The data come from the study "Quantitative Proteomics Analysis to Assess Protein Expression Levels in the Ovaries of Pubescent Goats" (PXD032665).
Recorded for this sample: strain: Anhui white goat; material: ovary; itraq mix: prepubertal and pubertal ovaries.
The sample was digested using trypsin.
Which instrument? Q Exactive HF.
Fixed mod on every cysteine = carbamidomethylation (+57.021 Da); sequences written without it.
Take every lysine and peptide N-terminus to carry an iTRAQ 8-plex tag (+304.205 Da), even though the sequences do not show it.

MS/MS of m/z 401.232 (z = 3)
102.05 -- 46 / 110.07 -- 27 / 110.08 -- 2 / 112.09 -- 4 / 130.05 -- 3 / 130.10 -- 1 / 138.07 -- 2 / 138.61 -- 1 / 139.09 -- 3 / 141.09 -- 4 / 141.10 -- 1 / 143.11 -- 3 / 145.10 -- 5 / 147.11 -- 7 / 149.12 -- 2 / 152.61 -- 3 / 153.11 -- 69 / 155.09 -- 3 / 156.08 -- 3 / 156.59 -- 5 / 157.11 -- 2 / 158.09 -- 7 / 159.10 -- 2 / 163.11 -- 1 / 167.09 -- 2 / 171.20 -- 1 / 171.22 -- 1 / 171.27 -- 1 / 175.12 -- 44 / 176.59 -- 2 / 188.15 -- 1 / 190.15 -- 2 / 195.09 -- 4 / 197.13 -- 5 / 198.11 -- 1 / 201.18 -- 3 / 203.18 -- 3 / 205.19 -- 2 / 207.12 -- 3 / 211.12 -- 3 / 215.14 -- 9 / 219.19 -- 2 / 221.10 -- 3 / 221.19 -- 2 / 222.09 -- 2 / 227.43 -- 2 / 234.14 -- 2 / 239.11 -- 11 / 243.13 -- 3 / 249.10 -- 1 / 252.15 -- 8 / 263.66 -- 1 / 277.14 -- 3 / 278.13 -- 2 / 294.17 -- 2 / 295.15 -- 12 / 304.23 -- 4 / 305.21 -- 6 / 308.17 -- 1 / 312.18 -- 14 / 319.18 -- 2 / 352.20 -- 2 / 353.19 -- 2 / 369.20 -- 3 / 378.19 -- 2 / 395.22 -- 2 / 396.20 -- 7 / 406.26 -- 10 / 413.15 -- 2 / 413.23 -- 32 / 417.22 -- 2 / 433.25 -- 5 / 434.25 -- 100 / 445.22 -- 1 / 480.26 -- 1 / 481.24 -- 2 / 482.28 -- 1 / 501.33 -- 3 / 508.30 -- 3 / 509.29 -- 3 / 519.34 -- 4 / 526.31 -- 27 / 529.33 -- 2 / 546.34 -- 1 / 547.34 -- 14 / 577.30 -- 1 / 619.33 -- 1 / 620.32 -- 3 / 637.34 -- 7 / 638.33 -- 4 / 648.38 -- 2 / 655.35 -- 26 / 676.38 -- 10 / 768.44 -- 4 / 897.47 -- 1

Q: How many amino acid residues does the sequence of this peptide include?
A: 7 amino acid residues.

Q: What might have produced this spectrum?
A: EIELTHR, probability 99%

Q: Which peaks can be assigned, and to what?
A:
102.05 imm(E)
110.07 imm(H)
112.09 imm(R-NH3)
156.59 y2(2+)
157.11 y1-H2O
158.09 y1-NH3
175.12 y1
197.13 internal LT-H2O
198.11 y3-H2O(2+)
207.12 y3(2+)
211.12 internal TH-CO
215.14 internal LT
221.10 internal TH-H2O
239.11 internal TH
243.13 internal IE
263.66 y4(2+)
294.17 y2-H2O
295.15 y2-NH3
312.18 y2
319.18 y5-H2O(2+)
352.20 internal LTH
395.22 y3-H2O
396.20 y3-NH3
406.26 a1
413.23 y3
434.25 b1
481.24 internal ELTH
508.30 y4-H2O
509.29 y4-NH3
519.34 a2
526.31 y4
529.33 b2-H2O
547.34 b2
637.34 y5-H2O
648.38 a3
655.35 y5
676.38 b3
768.44 y6

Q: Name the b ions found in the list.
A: b1, b2 and b3.

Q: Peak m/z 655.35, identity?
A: You are looking at y5 at m/z 655.35, which corresponds to the last 5 residues (ELTHR), charge 1+.

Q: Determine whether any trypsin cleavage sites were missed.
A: Missed cleavages: none.